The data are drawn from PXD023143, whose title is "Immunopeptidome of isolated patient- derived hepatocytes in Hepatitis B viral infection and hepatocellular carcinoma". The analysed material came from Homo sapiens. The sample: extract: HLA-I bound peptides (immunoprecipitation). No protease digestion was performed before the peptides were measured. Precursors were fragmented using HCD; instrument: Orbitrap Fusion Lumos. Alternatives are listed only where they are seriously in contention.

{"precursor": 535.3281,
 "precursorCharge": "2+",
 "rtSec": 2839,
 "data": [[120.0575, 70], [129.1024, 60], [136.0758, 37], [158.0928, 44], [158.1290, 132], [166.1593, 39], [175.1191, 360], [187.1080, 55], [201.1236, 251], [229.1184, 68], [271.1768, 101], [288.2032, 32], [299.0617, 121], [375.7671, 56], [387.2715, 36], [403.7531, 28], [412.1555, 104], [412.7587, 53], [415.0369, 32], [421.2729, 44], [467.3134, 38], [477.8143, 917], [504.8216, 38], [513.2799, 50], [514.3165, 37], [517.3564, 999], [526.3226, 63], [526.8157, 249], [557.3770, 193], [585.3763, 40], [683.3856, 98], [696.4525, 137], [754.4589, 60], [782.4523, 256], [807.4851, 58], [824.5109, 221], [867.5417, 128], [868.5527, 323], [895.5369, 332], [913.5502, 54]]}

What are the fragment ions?
175.12 y1 +R | 288.20 y2 +L | 387.27 y3 +V | 557.38 y5 +GL | 421.27 y7^2+ +QR | 477.81 y8^2+ +I | 229.12 b2 +DI | 513.28 b4 +QR | 683.39 b6 +GL | 782.45 b7 +V | 895.54 b8 +L | 158.09 y1-NH3 | 271.18 y2-NH3 | 696.45 y6-NH3 | 824.51 y7-NH3 | 412.76 y7-NH3^2+ | 201.12 a2 | 754.46 a7 | 867.54 a8 | 526.32 precursor-H2O^2+ | 526.82 precursor-NH3^2+

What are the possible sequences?
DIQRGLVLR (0.99)